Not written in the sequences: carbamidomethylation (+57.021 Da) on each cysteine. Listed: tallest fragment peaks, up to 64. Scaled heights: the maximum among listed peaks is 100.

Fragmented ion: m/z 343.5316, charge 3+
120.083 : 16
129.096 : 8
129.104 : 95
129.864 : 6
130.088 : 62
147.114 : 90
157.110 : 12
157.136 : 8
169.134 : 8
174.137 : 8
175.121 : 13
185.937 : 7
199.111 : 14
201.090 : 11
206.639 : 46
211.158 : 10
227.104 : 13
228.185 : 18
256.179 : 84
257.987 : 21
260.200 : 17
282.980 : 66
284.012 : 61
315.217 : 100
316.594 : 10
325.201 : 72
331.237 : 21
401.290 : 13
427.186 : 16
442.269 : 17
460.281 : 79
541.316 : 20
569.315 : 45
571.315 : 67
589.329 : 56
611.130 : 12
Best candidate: RVSPEEAIK
Probability: 99%
Monoisotopic mass: 1027.5662 Da; Cleavages seen: 6 of 8; Protein match: Eukaryotic translation initiation factor 2 subunit 1 (EIF2S1, P05198); Residues: 89-97; Organism: Homo sapiens
Fragment annotation:
120.083 : 16 <n/a>
129.096 : 8 <n/a>
129.104 : 95 <y(1)-H2O+>
129.864 : 6 <n/a>
130.088 : 62 <y(1)-NH3+>
147.114 : 90 <y(1)+>
157.110 : 12 <n/a>
157.136 : 8 <n/a>
169.134 : 8 <n/a>
174.137 : 8 <n/a>
175.121 : 13 <n/a>
185.937 : 7 <n/a>
199.111 : 14 <int. PE-CO>
201.090 : 11 <int. EA>
206.639 : 46 <n/a>
211.158 : 10 <n/a>
227.104 : 13 <int. PE>
228.185 : 18 <a(2)+>
256.179 : 84 <b(2)+>
257.987 : 21 <n/a>
260.200 : 17 <y(2)+>
282.980 : 66 <n/a>
284.012 : 61 <n/a>
315.217 : 100 <a(3)+>
316.594 : 10 <n/a>
325.201 : 72 <b(3)-H2O+>
331.237 : 21 <y(3)+>
401.290 : 13 <n/a>
427.186 : 16 <int. PEEA>
442.269 : 17 <y(4)-H2O+>
460.281 : 79 <y(4)+>
541.316 : 20 <a(5)+>
569.315 : 45 <b(5)+>
571.315 : 67 <y(5)-H2O+>
589.329 : 56 <y(5)+>
611.130 : 12 <n/a>

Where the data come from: The sample material stems from Homo sapiens. Proteins were proteolysed with trypsin. How were the ions fragmented? By HCD.